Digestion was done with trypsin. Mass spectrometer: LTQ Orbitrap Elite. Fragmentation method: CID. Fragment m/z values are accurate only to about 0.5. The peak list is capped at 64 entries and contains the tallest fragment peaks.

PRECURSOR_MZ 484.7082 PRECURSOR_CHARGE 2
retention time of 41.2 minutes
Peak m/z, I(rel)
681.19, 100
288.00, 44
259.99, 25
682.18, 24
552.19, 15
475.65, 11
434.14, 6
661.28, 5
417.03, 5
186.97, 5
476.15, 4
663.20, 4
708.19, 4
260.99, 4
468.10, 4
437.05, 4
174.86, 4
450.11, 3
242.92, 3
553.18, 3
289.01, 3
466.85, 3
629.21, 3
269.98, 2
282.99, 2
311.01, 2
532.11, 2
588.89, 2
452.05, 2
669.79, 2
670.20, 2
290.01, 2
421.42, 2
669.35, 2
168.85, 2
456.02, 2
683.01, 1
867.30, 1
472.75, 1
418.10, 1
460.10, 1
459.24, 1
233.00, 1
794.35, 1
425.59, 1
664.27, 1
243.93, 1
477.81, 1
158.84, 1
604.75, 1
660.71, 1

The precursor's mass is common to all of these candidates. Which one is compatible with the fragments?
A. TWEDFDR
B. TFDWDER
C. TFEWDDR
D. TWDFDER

A = TWEDFDR. b and y ions matched in the spectrum: 11 for A, 4 for B, 5 for C and 6 for D.

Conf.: 99%
Matched peaks: [(681.19, "y5+"), (288.00, "b2+"), (259.99, "a2+"), (682.18, "y5+ isotope"), (552.19, "y4+"), (475.65, "p-H2O++"), (434.14, "y6++"), (661.28, "b5-H2O+"), (417.03, "b3+"), (663.20, "y5-H2O+"), (437.05, "y3+"), (174.86, "y1+"), (553.18, "y4+ isotope"), (269.98, "b2-H2O+"), (418.10, "b3+ isotope"), (664.27, "y5-H2O+ isotope")]